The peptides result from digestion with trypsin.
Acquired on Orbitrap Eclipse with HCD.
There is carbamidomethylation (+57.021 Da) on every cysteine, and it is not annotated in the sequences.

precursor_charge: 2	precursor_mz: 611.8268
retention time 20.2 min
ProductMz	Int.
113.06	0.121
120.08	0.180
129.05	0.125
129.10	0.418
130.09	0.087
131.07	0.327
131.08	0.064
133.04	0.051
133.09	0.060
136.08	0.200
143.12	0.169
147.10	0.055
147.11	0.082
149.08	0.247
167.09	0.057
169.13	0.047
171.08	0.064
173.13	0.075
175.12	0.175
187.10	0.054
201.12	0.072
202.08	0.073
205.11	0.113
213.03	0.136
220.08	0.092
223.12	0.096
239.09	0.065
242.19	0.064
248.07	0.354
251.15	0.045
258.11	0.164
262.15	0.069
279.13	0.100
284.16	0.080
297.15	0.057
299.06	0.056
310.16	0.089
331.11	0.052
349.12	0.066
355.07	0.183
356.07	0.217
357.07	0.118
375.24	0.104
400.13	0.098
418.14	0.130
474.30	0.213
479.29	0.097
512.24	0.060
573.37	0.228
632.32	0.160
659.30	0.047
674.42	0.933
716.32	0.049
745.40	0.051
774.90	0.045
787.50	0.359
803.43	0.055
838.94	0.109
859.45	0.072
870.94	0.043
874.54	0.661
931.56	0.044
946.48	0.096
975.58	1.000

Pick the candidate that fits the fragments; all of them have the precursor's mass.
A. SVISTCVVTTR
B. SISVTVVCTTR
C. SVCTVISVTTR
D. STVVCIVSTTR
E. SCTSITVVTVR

Candidate E: SCTSITVVTVR. Matched b and y fragment ions: 1 for A, 2 for B, 1 for C, 1 for D and 10 for E.

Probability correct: 99%
Interpreted peaks: 175.12 -> y1, 375.24 -> y3, 474.30 -> y4, 573.37 -> y5, 674.42 -> y6, 787.50 -> y7, 874.54 -> y8, 975.58 -> y9, 248.07 -> b2, 349.12 -> b3, 479.29 -> y9-18^2, 331.11 -> b3-18, 418.14 -> b4-18, 220.08 -> a2, 173.13 -> internal SI-28, 201.12 -> internal SI, 133.04 -> immonium C(cam)